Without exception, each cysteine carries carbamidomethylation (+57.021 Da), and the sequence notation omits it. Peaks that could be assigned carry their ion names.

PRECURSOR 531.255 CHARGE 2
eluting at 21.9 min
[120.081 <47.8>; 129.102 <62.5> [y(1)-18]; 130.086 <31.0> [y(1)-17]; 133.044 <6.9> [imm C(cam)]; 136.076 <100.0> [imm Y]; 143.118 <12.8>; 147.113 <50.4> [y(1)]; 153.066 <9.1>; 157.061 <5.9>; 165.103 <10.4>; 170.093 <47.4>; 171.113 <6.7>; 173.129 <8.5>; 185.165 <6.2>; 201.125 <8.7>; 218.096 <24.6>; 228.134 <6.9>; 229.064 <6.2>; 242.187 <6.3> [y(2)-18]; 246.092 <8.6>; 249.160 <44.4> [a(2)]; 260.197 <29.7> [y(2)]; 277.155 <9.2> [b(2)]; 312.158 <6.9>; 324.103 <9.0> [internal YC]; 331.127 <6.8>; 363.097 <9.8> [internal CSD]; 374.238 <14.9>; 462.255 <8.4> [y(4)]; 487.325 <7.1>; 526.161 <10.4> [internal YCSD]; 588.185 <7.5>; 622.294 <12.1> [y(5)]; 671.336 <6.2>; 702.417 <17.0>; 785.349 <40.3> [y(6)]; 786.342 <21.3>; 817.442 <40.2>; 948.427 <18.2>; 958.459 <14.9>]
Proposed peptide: LYYCSDIK (99%)
PTMs: only the fixed ones
Share of listed intensity explained: 54%
Backbone bonds with an ion: 5 of 7
Observed mass: 1060.495 Da
Residues the ladder does not order: L1-Y2, S5-D6

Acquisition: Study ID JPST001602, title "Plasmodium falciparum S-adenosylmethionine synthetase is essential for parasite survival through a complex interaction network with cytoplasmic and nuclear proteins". Sample conditions: organism: Plasmodium falciparum; strain: NF54; extract: streptavidin pull-down of biotinylated proteins; method: nanoLC-MS/MS Orbitrap Exploris 480 DDA positive mode. The enzyme used for digestion was trypsin. Precursor fragmentation: HCD.